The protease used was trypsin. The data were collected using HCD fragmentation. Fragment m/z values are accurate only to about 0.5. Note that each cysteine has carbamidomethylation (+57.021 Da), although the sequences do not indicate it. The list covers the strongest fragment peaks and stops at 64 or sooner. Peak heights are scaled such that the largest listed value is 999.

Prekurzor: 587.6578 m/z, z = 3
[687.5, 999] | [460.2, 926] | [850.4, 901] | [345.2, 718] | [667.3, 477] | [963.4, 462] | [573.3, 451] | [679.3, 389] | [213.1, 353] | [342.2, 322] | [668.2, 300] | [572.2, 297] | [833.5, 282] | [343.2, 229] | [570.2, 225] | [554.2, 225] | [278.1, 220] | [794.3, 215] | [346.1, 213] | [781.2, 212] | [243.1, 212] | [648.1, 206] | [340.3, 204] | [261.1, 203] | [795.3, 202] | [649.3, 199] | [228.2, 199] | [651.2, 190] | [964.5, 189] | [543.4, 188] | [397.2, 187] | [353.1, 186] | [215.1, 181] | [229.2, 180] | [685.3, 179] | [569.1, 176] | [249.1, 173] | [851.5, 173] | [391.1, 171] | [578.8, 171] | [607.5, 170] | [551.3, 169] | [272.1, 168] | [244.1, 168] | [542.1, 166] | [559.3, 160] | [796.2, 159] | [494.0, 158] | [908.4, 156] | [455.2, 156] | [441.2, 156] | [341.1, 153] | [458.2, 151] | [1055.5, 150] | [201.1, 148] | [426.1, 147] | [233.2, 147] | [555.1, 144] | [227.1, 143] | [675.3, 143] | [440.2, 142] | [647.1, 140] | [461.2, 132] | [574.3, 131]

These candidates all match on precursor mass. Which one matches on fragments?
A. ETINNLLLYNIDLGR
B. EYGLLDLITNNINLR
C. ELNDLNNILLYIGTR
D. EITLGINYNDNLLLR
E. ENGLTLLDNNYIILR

A - ETINNLLLYNIDLGR.

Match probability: 0.99
Fragment assignments:
687.5  y6
460.2  y4
850.4  y7
345.2  y3
667.3  b6-H2O
963.4  y8
573.3  y5
213.1  b2-H2O
572.2  b5
554.2  b5-H2O
651.2  b11^2
964.5  y8 13C
685.3  b6
851.5  y7 13C
441.2  b4-NH3
458.2  b4
440.2  b4-H2O
461.2  y4 13C
574.3  y5 13C